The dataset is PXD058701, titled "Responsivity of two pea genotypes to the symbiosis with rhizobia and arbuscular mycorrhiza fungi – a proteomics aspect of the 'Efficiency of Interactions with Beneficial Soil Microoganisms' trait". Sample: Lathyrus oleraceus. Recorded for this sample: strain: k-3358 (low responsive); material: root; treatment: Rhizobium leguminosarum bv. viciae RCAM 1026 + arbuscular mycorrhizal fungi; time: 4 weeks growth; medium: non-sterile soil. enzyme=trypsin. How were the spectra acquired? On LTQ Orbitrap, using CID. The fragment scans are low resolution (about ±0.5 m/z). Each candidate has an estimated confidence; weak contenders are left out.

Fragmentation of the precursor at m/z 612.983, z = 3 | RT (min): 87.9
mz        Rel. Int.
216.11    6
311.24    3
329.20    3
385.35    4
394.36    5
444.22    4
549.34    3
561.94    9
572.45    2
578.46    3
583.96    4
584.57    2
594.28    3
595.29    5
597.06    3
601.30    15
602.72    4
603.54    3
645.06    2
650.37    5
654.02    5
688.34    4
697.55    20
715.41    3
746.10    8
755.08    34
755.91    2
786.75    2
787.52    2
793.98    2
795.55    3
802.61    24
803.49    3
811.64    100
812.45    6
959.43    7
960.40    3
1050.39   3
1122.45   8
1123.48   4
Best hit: SKLDSAIYGDHTSTITK
Est. probability: 0.99
Also possible: -
Explained intensity: 79% | Protein match: Lipoxygenase (KIW84_045830, A0A9D4XK01) | Position in protein: 422-438 | Protein's organism: Pisum sativum | Precursor neutral mass: 1835.927 Da | Residues whose order the peaks leave open: S1-K2, A6-I7, G9-D10, S13-I15, T16-K17
Explained peaks: 549.34 y5+ | 650.37 y6+ | 394.36 y7++ | 959.43 y9+ | 1122.45 y10+ | 561.94 y10++ | 654.02 y12++ | 697.55 y13++ | 755.08 y14++ | 811.64 y15++ | 216.11 b2+ | 329.20 b3+ | 444.22 b4+ | 715.41 b7+ | 1050.39 b10+ | 594.28 b11++ | 795.55 b15++ | 746.10 y14-H2O++ | 802.61 y15-H2O++ | 311.24 b3-H2O+ | 960.40 y9+ isotope | 1123.48 y10+ isotope